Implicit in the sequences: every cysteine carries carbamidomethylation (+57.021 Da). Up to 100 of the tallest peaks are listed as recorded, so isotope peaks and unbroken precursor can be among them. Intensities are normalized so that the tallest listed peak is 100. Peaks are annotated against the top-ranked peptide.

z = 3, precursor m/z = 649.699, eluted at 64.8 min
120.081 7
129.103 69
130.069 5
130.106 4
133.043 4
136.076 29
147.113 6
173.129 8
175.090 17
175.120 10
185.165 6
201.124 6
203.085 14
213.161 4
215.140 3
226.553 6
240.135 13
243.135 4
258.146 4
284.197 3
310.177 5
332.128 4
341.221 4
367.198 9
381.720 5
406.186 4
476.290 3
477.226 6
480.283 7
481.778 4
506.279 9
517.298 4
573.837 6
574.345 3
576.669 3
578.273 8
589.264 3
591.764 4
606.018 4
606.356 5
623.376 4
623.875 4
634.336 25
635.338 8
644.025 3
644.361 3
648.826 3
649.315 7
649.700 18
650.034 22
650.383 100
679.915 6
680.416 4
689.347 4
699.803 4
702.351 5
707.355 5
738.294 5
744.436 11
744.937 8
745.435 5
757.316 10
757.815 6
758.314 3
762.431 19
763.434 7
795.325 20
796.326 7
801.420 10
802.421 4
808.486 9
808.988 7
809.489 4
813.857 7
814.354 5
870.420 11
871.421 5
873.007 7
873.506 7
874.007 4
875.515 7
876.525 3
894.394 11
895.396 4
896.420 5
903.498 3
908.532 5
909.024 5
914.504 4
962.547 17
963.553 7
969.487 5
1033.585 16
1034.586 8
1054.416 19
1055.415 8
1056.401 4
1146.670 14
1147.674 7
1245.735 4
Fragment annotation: y1 +R 175.120; y4 +TVM 506.279; y5 +Q 634.336; y6 +K 762.431; y6++ 381.720; y7 +L 875.515; y8 +S 962.547; y8++ 481.778; y9 +A 1033.585; y9++ 517.298; y10 +L 1146.670; y10++ 573.837; y11 +V 1245.735; y11++ 623.376; y12++ +L 679.915; y13++ +E 744.436; y14++ +K 808.486; y15++ +E 873.007; y16++ +A 908.532; y16+++ 606.018; b2 +MA 203.085; b3 +E 332.128; b5 +KE 589.264; b6 +L 702.351; b7 +V 801.420; b8 +L 914.504; a2 175.090; precursor-NH3+++ 644.025; precursor+++ 649.700; int. VLA 284.197; y16+++ 13C 606.356; y11++ 13C 623.875; y5 13C 635.338; precursor-NH3+++ 13C 644.361; precursor+++ 13C 650.034; y12++ 13C 680.416; y13++ 13C 744.937; y13++ 13C2 745.435; y6 13C 763.434; b7 13C 802.421; y14++ 13C 808.988; y14++ 13C2 809.489; y15++ 13C 873.506; y15++ 13C2 874.007; y7 13C 876.525; y8 13C 963.553; y9 13C 1034.586; y10 13C 1147.674
Proposed peptide: MAEKELVLASLKQTVMR
Match probability: 0.99
Formula: C84H151N23O25S2 | Calculated mass: 1946.0693 Da | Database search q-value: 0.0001 | Organism: Fervidobacterium pennivorans | Precursor neutral mass: 1946.075 Da | Residues the ladder does not order: T14-M16

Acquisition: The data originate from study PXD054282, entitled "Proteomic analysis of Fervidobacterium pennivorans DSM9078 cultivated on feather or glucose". Material from Fervidobacterium pennivorans DSM 9078 was analysed. Conditions of this sample: strain: DSM 9078; genome: CP003260. Protein cleavage by trypsin. The experiment used Orbitrap Exploris 480 as its mass spectrometer.